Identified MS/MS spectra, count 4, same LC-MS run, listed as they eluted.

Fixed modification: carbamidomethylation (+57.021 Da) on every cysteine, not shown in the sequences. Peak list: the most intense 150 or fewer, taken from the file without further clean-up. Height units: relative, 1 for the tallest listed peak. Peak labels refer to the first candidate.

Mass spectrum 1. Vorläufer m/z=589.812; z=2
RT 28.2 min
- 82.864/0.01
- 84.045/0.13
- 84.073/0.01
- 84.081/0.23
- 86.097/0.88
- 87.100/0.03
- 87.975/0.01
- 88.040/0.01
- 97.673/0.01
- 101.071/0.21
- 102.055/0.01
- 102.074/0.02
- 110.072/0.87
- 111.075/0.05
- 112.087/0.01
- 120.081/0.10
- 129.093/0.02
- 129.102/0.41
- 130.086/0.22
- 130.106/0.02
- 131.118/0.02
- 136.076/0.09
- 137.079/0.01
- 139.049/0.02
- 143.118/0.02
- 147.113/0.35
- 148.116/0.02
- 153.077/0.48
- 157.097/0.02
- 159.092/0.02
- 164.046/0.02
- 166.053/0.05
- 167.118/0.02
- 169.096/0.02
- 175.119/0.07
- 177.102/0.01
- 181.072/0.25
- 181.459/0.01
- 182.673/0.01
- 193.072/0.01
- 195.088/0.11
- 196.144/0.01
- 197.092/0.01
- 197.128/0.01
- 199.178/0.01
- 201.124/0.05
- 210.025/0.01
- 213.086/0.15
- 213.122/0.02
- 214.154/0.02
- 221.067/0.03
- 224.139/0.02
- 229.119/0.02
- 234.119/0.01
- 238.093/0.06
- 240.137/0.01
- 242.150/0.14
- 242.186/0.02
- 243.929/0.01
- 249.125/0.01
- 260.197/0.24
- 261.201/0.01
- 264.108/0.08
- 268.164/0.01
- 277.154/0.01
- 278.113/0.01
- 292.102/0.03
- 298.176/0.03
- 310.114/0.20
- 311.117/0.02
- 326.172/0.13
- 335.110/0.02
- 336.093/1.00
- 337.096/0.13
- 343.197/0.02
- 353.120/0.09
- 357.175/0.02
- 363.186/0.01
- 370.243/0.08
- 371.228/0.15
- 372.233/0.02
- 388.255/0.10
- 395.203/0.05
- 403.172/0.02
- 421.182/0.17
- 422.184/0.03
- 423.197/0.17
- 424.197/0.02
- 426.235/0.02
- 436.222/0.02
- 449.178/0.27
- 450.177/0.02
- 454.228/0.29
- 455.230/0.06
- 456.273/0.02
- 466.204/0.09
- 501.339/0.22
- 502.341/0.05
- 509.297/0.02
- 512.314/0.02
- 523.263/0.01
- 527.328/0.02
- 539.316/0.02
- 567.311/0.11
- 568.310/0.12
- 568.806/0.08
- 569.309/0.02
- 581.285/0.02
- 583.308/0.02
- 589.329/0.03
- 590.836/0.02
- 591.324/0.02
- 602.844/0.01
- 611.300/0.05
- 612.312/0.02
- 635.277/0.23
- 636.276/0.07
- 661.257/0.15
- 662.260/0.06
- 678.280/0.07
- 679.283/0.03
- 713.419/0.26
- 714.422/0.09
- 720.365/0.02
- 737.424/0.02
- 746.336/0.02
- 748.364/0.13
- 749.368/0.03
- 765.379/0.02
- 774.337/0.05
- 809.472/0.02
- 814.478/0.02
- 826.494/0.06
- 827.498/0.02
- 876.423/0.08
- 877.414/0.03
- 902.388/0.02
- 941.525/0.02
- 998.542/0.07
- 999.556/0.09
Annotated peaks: immonium Q-NH3 at 84.045 | immonium K-NH3 at 84.081 | immonium L/I at 86.097 | immonium L/I+i at 87.100 | immonium D at 88.040 | immonium Q at 101.071 | immonium Q+i at 102.074 | immonium H at 110.072 | immonium H+i at 111.075 | y_1-H2O at 129.102 | y_1-NH3 at 130.086 | y_1-H2O+i at 130.106 | y_1 at 147.113 | y_1+i at 148.116 | a_1 at 153.077 | b_1 at 181.072 | DL-CO internal at 201.124 | PD internal at 213.086 | IQ-CO internal at 214.154 | DL internal at 229.119 | b_2 at 238.093 | IQ internal at 242.150 | y_2-H2O at 242.186 | y_2 at 260.197 | y_2+i at 261.201 | DLP internal at 326.172 | b_3-H2O at 335.110 | b_3 at 353.120 | DIQ internal at 357.175 | y_3-H2O at 370.243 | y_3-NH3 at 371.228 | y_3-NH3+i at 372.233 | y_3 at 388.255 | PDIQ internal at 454.228 | PDIQ internal+i at 455.230 | b_4 at 466.204 | y_4 at 501.339 | y_4+i at 502.341 | PDIQI internal at 567.311 | b_6 at 678.280 | b_6+i at 679.283 | y_6 at 713.419 | y_6+i at 714.422 | y_7-NH3 at 809.472 | y_7 at 826.494 | y_7+i at 827.498 | y_8 at 941.525 | y_9 at 998.542
Top hit: [Carbamyl]-HGDLPDIQIK
Confidence: 99%
Intensity explained: 59%
Protein match: DNA-dependent protein kinase catalytic subunit (PRKDC, P78527)

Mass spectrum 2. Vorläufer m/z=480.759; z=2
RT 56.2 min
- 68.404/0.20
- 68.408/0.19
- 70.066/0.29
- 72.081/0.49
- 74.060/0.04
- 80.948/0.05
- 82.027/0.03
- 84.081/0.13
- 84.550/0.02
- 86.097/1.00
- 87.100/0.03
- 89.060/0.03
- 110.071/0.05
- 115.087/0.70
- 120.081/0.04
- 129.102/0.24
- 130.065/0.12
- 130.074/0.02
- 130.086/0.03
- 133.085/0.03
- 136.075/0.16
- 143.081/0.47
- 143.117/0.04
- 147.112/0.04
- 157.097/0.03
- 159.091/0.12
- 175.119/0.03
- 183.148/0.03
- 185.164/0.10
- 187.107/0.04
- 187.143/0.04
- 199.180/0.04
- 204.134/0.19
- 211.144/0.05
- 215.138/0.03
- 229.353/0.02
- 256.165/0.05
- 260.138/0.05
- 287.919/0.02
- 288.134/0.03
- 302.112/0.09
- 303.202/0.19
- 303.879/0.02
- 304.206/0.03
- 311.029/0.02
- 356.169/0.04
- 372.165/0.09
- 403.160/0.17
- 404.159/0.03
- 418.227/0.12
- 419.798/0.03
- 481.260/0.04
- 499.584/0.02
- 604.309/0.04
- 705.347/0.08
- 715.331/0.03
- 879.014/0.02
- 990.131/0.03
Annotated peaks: immonium V at 72.081 | immonium T at 74.060 | immonium K-NH3 at 84.081 | immonium L/I at 86.097 | immonium L/I+i at 87.100 | a_1 at 115.087 | y_1-H2O at 129.102 | y_1-NH3 at 130.086 | b_1 at 143.081 | y_1 at 147.112 | VG internal at 157.097 | immonium W at 159.091 | y_2-NH3 at 187.107 | LT-CO internal at 187.143 | y_2 at 204.134 | LT internal at 215.138 | b_2 at 256.165 | TW-CO internal at 260.138 | TW internal at 288.134 | WD internal at 302.112 | y_3 at 303.202 | y_3+i at 304.206 | TWD internal at 403.160 | y_4 at 418.227 | y_5 at 604.309 | y_6 at 705.347
Top hit: [Carbamyl]-VLTWDVGK
Confidence: 99%
Intensity explained: 70%
Protein match: AP-3 complex subunit mu-1 (AP3M1, Q9Y2T2)

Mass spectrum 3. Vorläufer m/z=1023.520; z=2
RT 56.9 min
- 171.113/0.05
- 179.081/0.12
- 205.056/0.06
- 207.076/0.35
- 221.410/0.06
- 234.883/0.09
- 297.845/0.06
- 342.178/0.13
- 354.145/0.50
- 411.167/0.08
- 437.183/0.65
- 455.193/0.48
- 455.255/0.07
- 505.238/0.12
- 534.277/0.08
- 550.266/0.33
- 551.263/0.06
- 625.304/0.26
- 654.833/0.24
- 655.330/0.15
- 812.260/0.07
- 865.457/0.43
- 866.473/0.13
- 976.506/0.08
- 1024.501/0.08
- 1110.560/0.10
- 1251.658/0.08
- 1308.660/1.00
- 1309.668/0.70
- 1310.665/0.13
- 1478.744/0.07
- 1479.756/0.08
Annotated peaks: LG internal at 171.113 | a_1 at 179.081 | b_1 at 207.076 | b_2 at 354.145 | b_3-H2O at 437.183 | b_3 at 455.193 | b_4-H2O at 550.266 | y_12²⁺ at 654.833 | y_12²⁺+i at 655.330 | y_7 at 865.457 | y_10 at 1110.560 | y_12 at 1308.660 | y_12+i at 1309.668 | y_12+2i at 1310.665
Top hit: [Carbamyl]-YFTLGLPTGSTPLGCYKK
Confidence: 90%
Intensity explained: 76%

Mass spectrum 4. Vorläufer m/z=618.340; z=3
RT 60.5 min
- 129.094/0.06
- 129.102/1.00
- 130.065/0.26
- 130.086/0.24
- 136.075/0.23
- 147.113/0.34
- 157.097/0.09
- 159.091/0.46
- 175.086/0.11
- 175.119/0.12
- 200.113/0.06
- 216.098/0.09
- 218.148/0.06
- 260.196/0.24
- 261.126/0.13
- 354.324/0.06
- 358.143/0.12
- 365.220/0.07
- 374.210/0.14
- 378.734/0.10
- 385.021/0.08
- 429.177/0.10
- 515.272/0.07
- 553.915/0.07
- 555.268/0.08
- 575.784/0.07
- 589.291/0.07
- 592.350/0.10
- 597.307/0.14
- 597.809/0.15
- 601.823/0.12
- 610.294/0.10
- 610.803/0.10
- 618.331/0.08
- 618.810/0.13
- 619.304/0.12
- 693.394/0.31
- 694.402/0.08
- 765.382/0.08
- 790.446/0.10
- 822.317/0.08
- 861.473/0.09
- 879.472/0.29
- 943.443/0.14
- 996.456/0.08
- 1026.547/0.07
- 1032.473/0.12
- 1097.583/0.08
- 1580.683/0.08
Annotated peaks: a_1 at 129.102 | y_1-NH3 at 130.086 | y_1 at 147.113 | b_1 at 157.097 | immonium W at 159.091 | TN internal at 216.098 | y_2 at 218.148 | y_3 at 365.220 | y_5 at 592.350 | y_6 at 693.394 | y_6+i at 694.402 | y_7-H2O at 861.473 | y_7 at 879.472 | y_8 at 1026.547 | y_9 at 1097.583
Top hit: [Carbamyl]-LKDKEVAFWTNLFAK
Confidence: 99%
Intensity explained: 47%
Protein match: Liver carboxylesterase 1 (CES1, P23141)

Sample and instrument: organism=Homo sapiens. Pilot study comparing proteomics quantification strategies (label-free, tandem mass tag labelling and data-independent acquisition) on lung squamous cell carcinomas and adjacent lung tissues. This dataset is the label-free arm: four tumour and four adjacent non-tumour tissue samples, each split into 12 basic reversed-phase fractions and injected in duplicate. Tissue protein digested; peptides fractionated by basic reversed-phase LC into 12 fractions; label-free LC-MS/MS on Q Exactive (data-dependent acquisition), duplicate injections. The digesting enzyme was trypsin. Fragmentation technique: HCD.